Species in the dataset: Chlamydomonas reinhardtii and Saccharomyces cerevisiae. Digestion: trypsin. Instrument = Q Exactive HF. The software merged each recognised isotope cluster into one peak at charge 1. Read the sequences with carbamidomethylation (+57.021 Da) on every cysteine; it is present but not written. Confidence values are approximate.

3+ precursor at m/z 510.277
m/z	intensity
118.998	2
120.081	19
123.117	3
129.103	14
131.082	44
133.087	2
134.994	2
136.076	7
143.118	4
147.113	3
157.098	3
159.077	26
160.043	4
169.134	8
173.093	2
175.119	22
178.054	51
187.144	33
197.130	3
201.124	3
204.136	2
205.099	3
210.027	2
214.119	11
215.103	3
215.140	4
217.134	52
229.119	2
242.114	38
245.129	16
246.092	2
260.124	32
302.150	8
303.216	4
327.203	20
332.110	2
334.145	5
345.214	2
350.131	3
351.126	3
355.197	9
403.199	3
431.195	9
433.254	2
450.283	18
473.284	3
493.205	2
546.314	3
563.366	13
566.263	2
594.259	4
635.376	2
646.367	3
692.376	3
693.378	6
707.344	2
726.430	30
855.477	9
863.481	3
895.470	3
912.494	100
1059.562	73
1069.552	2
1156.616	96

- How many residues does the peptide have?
  13 residues long.

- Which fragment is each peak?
  y1+ +R at 175.119 | y2+ +K at 303.216 | y3+ +F at 450.283 | y4+ +I at 563.366 | y5+ +Y at 726.430 | y6+ +E at 855.477 | y7+ +G at 912.494 | y8+ +F at 1059.562 | y9+ +P at 1156.616 | b2+ +SA at 159.077 | b3+ +T at 260.124 | y3-NH3+ at 433.254 | y3-NH3++ at 217.134 | y7-NH3+ at 895.470 | b3-H2O+ at 242.114 | b4-H2O+ at 355.197 | a2+ at 131.082 | internal AT at 173.093 | internal TI-CO at 187.144 | internal TI-H2O at 197.130 | internal FG at 205.099 | internal TI at 215.140 | internal PF at 245.129 | internal PFG at 302.150 | internal PFGE at 431.195 | internal PFGEY at 594.259 | internal PFGEYI at 707.344 | F immonium at 120.081 | Y immonium at 136.076

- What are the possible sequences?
    SATIPFGEYIFKR 0.99

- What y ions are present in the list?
  y1, y2, y3, y4, y5, y6, y7, y8 and y9.

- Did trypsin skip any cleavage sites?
  1, after K12.

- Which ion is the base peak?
  Identity of m/z 912.494: y7+ - the last 7 residues (GEYIFKR), charge 1+.